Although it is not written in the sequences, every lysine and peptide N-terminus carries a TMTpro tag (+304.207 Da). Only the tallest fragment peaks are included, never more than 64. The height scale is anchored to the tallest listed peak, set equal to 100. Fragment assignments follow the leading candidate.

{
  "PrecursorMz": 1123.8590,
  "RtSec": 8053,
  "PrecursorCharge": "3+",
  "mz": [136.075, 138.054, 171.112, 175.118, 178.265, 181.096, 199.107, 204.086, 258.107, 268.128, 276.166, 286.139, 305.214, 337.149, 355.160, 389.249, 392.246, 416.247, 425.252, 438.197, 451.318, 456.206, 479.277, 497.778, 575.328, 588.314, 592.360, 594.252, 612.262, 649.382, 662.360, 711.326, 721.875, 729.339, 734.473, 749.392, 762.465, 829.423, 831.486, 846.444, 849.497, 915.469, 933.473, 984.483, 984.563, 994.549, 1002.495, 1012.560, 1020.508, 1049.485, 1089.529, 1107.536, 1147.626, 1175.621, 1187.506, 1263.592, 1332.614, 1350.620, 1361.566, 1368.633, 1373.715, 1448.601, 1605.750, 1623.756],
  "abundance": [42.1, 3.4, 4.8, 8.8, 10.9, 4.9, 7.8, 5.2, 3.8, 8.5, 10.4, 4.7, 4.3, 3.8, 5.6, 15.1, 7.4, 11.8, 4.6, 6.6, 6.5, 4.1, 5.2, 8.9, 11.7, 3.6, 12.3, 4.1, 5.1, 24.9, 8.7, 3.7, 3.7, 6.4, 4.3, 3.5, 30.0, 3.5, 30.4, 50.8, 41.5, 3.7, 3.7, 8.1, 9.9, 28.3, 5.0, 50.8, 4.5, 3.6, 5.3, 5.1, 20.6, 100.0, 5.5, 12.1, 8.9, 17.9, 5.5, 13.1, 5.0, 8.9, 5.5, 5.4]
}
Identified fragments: 175.118 -> y1, 276.166 -> y2, 389.249 -> y3, 575.328 -> y4, 662.360 -> y5, 749.392 -> y6, 846.444 -> y7, 933.473 -> y8, 1020.508 -> y9, 1187.506 -> y10, 594.252 -> y10²⁺, 1361.566 -> y12, 1448.601 -> y13, 392.246 -> b1, 479.277 -> b2, 592.360 -> b3, 649.382 -> b4, 762.465 -> b5, 849.497 -> b6, 1012.560 -> b7, 1175.621 -> b8, 1373.715 -> b10, 829.423 -> y7-NH3, 915.469 -> y8-H2O, 1002.495 -> y9-H2O, 1089.529 -> y10-H3PO4, 1263.592 -> y12-H3PO4, 1350.620 -> y13-H3PO4, 1623.756 -> y16-H3PO4, 831.486 -> b6-H2O, 994.549 -> b7-H2O, 734.473 -> a5, 984.563 -> a7, 1147.626 -> a8, 171.112 -> LG internal, 181.096 -> PT-H2O internal, 199.107 -> PT internal, 268.128 -> PTS-H2O internal, 286.139 -> PTS internal, 136.075 -> imm Y, 305.214 -> intact tag
Peptide: SSLGLSYYPTSSTSSVSSSS[Phospho]SSPSSWLTR
How sure: 0.55
Alternative assignments: SSLGLSYYPTSSTSSVSSS[Phospho]SSSPSSWLTR (0.10); SSLGLSYYPTSSTSSVSSSSSS[Phospho]PSSWLTR (0.10); SSLGLSYYPTSSTSSVSSSSS[Phospho]SPSSWLTR (0.10)
Localization is not certain.
Measured neutral mass: 3368.555 Da

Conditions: Phosphoproteomics runs (pSer/pThr/pTyr) of TMT-labelled multiplexed samples, acquired in several TMT batches, each fractionated before LC-MS. The proteins were cleaved with trypsin. Note that fragmentation was by HCD.